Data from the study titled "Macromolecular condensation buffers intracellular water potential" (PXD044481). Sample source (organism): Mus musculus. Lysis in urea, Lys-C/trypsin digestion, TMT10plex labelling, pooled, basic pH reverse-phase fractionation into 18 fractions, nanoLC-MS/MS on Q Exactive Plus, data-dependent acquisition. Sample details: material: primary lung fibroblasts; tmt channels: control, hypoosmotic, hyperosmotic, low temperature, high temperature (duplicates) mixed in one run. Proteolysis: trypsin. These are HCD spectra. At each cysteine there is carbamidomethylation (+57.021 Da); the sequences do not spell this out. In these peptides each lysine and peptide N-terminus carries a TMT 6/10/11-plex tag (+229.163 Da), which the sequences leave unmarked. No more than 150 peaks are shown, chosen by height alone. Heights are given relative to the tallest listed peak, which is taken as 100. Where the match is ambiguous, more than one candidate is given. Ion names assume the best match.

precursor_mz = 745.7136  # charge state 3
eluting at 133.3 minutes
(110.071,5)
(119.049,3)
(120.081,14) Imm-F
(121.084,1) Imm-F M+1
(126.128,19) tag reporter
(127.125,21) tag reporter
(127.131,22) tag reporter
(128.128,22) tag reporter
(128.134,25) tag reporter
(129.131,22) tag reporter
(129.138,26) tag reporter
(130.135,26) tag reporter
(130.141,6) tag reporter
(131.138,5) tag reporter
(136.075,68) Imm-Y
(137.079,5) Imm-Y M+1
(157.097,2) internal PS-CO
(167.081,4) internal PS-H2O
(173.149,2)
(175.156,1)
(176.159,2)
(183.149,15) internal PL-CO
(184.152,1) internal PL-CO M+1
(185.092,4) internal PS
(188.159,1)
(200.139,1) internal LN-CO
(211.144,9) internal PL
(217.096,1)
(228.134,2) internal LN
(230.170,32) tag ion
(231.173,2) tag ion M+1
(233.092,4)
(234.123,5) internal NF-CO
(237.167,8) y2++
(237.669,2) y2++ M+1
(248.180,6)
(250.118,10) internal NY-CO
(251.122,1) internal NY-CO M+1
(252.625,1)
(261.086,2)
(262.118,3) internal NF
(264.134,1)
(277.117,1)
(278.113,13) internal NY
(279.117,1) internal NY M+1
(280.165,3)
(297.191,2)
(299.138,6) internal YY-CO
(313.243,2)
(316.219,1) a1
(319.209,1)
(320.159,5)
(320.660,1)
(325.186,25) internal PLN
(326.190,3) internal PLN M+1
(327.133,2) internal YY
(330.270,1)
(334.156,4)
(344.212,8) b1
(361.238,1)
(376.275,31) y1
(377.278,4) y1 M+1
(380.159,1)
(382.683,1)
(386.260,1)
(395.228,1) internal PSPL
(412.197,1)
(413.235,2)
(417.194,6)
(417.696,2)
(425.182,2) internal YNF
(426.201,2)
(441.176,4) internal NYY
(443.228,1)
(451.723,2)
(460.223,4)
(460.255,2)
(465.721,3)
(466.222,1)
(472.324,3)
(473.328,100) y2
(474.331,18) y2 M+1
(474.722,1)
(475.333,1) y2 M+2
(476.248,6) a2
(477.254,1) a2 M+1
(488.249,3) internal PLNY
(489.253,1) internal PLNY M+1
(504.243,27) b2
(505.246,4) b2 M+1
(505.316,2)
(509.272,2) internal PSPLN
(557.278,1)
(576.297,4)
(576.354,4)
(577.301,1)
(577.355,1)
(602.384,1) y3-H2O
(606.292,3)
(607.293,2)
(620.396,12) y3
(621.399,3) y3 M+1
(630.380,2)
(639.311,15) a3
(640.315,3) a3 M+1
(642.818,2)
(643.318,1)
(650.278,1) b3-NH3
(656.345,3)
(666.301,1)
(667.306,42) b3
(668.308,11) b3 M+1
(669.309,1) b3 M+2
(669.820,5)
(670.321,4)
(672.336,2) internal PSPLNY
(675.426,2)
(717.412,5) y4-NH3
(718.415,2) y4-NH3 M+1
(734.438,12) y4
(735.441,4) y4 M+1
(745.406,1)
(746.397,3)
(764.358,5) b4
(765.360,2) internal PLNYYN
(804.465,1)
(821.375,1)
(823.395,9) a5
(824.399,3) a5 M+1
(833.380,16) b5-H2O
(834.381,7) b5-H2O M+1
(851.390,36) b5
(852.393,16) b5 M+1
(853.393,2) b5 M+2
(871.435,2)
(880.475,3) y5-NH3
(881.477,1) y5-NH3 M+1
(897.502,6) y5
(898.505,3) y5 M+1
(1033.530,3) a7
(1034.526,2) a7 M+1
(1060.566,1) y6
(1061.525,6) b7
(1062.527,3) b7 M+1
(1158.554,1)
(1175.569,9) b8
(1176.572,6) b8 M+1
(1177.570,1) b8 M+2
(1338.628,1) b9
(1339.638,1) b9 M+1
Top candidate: NCYPSPLNYYNFPK
Certainty: confident
Other possibilities: none in contention
Modified residues: only the fixed ones; Precursor error: -2.1 ppm; Backbone bonds with an ion: 12 of 13; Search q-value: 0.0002; Species: Mus musculus; Order not fixed by the main ion series: P6-L7